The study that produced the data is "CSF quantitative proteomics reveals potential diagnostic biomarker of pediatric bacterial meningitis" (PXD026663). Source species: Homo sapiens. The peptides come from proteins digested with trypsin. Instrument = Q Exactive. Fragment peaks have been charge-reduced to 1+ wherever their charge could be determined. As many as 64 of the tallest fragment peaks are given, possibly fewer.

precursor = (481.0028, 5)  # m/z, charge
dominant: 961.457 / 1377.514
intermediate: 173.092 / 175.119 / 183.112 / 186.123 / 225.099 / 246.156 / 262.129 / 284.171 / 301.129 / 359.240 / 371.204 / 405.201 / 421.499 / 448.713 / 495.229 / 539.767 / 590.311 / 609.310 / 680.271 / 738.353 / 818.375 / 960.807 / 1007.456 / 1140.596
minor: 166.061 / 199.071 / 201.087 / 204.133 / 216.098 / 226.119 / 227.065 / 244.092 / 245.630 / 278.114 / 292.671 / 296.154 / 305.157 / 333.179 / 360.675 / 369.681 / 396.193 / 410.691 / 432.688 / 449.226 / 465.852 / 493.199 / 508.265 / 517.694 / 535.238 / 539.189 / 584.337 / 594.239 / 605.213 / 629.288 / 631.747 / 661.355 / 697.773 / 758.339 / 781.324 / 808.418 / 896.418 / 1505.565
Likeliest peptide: GKDSYETSQLDDQSAETHSHK with a calcium ion in place of two protons (+37.947 Da); the site is not settled (fairly confident)
Neutral mass: 2399.978 Da
Fragment annotation: y2 = 284.171, y3 = 371.204, y4 = 508.265, y5 = 609.310, y5++ = 305.157, y6 = 738.353, y6++ = 369.681, y7++ = 405.201, y8 = 896.418, y8++ = 448.713, b2 = 186.123, b9++ = 517.694, b11++ = 631.747, b12 = 1377.514, b13 = 1505.565, y4-H2O++ = 245.630, y5-H2O++ = 296.154, y6-H2O++ = 360.675, y7-H2O++ = 396.193, y9-NH3 = 1007.456